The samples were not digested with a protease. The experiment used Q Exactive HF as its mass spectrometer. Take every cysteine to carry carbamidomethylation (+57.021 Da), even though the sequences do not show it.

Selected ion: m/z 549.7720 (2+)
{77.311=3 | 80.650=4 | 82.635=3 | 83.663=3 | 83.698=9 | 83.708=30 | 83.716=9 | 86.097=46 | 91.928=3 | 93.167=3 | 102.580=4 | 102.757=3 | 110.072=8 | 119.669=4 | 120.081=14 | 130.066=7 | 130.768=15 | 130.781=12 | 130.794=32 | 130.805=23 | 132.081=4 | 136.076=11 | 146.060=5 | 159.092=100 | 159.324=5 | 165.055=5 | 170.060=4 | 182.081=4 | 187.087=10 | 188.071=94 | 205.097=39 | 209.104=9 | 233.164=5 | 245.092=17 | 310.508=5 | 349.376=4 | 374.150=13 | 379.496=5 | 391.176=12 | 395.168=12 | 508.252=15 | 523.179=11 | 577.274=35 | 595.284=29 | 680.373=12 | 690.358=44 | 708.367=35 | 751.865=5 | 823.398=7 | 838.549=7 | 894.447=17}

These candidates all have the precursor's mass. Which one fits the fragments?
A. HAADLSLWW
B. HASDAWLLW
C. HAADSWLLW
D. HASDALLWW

A: HAADLSLWW. b and y ions that find a matching peak: 8 for A, 3 for B, 4 for C and 6 for D.

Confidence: 0.99
Fragment assignments:
86.10  imm L/I
110.07  imm H
159.09  imm W
187.09  y1-H2O
205.10  y1
209.10  b2
391.18  y2
395.17  b4
508.25  b5
577.27  b6-H2O
595.28  b6
680.37  a7
690.36  b7-H2O
708.37  b7
894.45  b8